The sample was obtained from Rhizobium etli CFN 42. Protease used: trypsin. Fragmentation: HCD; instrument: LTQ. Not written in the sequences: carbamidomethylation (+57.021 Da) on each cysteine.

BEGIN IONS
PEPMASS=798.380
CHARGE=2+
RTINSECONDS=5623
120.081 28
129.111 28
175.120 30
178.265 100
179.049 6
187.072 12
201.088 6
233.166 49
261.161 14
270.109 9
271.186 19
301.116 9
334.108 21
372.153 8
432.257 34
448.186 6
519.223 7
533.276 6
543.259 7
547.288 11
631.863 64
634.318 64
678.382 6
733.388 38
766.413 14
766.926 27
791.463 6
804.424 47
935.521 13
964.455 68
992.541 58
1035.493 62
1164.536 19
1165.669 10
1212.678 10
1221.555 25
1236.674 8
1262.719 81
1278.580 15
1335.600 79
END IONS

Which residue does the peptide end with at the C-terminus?
Arginine, written R.

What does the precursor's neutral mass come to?
Result 1594.745 Da; calc: (m/z − 1.00728) × 2.

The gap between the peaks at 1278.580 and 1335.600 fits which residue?
The match is glycine (G): gap 57.020, residue mass 57.021.

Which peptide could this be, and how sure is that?
LFGGGEACAVSDTGVR
P(correct): 0.99

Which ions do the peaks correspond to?
120.081 (imm F) | 175.120 (y1) | 187.072 (int. GE) | 201.088 (int. EA) | 233.166 (a2) | 261.161 (b2) | 301.116 (int. GGGE) | 432.257 (y4) | 543.259 (b6-H2O) | 547.288 (y5) | 634.318 (y6) | 733.388 (y7) | 804.424 (y8) | 964.455 (y9) | 1035.493 (y10) | 1164.536 (y11) | 1221.555 (y12) | 1278.580 (y13) | 1335.600 (y14)

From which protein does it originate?
Hypothetical conserved protein (RHE_CH03724, Q2K3V7), residues 113 to 128.

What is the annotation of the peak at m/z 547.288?
The signal at m/z 547.288 is annotated y5: the last 5 residues (DTGVR), charge 1+.